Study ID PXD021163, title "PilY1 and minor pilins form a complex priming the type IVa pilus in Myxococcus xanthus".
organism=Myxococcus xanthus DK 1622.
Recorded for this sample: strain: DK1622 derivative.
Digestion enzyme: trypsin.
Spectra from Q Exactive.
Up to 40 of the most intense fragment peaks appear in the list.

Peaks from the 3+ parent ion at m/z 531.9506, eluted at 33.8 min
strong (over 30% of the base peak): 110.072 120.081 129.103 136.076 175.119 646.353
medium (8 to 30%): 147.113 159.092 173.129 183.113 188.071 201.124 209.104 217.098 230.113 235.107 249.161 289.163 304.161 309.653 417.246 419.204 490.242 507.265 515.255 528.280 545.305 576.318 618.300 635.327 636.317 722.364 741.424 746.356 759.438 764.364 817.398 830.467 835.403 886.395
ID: EVAHAQQALTQIER, probability 99%
Precursor mass error: +1.8 ppm | Intensity explained: 59% | Organism: Myxococcus xanthus | Neutral mass: 1592.830 Da
Interpreted peaks: y1 (175.119), y2 (304.161), y3 (417.246), y4 (545.305), y5 (646.353), y6 (759.438), y7 (830.467), b6 (636.317), b7 (764.364), b8 (835.403), y4-17 (528.280), y6-18 (741.424), b4-18 (419.204), b5-18 (490.242), b6-18 (618.300), b6-18(2+) (309.653), b7-18 (746.356), b8-18 (817.398), a2 (201.124), internal-AH (209.104), internal-TQ (230.113), H immonium (110.072)